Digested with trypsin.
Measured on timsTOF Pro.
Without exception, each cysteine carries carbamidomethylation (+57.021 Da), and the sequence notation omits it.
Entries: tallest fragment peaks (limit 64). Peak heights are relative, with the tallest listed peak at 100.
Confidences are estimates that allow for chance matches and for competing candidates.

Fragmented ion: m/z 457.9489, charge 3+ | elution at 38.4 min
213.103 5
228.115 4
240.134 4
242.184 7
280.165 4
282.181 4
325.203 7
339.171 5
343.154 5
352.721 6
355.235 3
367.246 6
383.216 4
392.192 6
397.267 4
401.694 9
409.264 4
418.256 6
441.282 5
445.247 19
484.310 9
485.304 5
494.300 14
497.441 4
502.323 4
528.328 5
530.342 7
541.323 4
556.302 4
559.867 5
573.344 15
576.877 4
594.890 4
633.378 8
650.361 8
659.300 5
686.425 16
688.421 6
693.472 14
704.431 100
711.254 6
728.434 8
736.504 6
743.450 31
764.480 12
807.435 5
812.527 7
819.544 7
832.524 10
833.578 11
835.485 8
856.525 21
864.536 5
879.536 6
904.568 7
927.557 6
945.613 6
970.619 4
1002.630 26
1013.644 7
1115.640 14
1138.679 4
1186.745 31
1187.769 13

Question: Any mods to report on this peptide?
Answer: No modification to report.

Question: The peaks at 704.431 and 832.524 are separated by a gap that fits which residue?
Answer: Spacing 128.093 -> lysine (K), residue mass 128.095.

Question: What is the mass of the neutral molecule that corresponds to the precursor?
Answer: Result 1370.825 Da; calc: (m/z − 1.00728) × 3.

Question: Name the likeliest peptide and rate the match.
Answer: ANALGLKPLAYIK
Match confidence: 99%
Could also be: none found

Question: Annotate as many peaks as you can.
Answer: y2-H2O at 242.184 | PLA internal at 282.181 | y6^2+ at 352.721 | ALGL internal at 355.235 | y4 at 494.300 | y6 at 704.431 | y7 at 832.524 | y8 at 945.613 | y9 at 1002.630 | y11 at 1186.745

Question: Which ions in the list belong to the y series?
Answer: y4, y6, y7, y8, y9 and y11.